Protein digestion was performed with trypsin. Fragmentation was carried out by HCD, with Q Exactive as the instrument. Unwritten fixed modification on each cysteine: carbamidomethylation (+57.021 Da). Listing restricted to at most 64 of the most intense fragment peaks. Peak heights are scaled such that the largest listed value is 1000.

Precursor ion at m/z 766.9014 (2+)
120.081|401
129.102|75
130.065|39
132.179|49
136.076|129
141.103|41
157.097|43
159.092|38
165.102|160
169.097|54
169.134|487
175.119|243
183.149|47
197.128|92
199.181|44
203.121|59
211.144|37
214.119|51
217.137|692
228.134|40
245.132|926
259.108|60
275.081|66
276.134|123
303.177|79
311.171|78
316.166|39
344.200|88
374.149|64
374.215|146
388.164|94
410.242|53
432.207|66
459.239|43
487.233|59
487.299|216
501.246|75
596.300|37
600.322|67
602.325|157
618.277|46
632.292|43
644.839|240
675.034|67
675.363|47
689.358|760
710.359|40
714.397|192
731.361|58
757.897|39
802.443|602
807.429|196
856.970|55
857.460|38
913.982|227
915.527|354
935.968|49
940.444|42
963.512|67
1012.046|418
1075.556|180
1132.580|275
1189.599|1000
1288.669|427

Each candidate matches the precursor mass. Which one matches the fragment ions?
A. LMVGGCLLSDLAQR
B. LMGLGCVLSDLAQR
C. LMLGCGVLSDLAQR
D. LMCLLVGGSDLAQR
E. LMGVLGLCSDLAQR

A - LMVGGCLLSDLAQR.

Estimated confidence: 99%
Annotation: y11 at 1189.60 | b2 at 245.13 | y6 at 689.36 | a2 at 217.14 | y7 at 802.44 | y12 at 1288.67 | y8 at 915.53 | y10 at 1132.58 | y1 at 175.12 | y12++ at 644.84 | y4 at 487.30 | y9 at 1075.56 | y5 at 602.33 | y3 at 374.22 | internal GGCL at 388.16 | b3 at 344.20 | y2 at 303.18 | internal VG-CO at 129.10 | internal GGC at 275.08 | internal VGGC at 374.15 | b7 at 731.36 | internal VGG at 214.12 | b6 at 618.28 | internal VG at 157.10 | y13++ at 710.36 | prec-H2O++ at 757.90